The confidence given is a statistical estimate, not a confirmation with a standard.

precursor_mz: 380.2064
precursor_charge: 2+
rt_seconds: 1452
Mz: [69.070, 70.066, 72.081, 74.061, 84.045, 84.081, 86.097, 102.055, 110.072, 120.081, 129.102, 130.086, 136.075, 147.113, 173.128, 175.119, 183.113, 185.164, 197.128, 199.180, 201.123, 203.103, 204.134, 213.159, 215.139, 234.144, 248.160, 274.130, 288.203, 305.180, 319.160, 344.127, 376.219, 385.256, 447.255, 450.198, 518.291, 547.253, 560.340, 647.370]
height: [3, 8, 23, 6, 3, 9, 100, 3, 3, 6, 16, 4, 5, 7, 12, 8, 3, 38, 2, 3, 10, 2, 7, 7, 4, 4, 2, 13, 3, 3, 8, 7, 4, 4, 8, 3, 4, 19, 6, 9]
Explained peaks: 86.097 [L/I immonium] | 185.164 [a2] | 72.081 [V immonium] | 547.253 [y5] | 129.102 [y1-H2O] | 274.130 [y5 2+] | 84.081 [K-NH3 immonium] | 70.066 [P immonium] | 319.160 [y3] | 204.134 [y2] | 213.159 [b2] | 344.127 [internal PMD] | 147.113 [y1] | 130.086 [y1-NH3] | 450.198 [y4]
Proposed peptides: {"VIPMDGK": "99%"}
Calculated monoisotopic mass: 758.3997 Da
Matched intensity: 69%
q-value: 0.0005
Protein: Aldehyde dehydrogenase domain-containing protein (A0A7M7Q608)
Measured neutral mass: 758.398 Da
Stretches of unproven order: V1-I2
Further peaks fit a co-eluting peptide: ISIAAASK (2+, m/z 380.73): 201.123 [b2] | 234.144 [y2] | 305.180 [y3] | 376.219 [y4] | 447.255 [y5] | 560.340 [y6] | 647.370 [y7]

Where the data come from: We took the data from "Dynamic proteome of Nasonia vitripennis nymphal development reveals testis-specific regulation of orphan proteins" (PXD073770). Species: Nasonia vitripennis. The peptides come from proteins digested with trypsin. Instrument used: Q Exactive HF.